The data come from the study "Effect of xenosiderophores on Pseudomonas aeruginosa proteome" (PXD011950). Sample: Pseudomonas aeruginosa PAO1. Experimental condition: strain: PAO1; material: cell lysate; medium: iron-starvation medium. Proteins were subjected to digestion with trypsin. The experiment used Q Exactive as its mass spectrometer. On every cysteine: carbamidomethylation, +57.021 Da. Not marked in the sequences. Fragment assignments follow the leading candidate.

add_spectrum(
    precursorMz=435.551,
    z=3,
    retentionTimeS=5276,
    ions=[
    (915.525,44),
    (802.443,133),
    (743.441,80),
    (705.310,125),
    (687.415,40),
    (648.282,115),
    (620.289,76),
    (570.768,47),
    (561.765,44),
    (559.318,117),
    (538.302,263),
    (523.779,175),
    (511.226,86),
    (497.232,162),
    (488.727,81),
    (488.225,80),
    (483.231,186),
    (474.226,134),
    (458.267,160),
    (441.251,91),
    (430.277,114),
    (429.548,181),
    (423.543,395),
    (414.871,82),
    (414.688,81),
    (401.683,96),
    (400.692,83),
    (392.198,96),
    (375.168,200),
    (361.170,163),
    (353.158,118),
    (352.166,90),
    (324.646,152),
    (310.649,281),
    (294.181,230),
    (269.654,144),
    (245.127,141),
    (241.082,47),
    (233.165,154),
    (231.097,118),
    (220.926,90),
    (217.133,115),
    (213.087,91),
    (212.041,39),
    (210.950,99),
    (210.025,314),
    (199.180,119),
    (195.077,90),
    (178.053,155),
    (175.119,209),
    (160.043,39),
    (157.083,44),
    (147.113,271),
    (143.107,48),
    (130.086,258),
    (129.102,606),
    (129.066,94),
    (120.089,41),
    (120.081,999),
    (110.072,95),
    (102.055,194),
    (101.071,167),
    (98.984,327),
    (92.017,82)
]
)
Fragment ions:
147.113	y1+ +K
294.181	y2+ +F
441.251	y3+ +F
538.302	y4+ +P
269.654	y4++
523.779	y9++
129.102	y1-H2O+
130.086	y1-NH3+
241.082	b2-H2O+
511.226	b5-H2O+
648.282	b6-H2O+
324.646	b6-H2O++
375.168	b7-H2O++
497.232	b9-H2O++
570.768	b10-H2O++
102.055	a1+
231.097	a2+
429.548	prec-H2O+++
392.198	internal PFF
483.231	internal HTPF
110.072	immonium H
120.081	immonium F
Likeliest peptide: EEGGRHTPFFK
ID confidence: 0.99
Bond coverage: 5 of 10 | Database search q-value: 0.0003 | Protein's organism: Pseudomonas aeruginosa | Precursor neutral mass: 1303.631 Da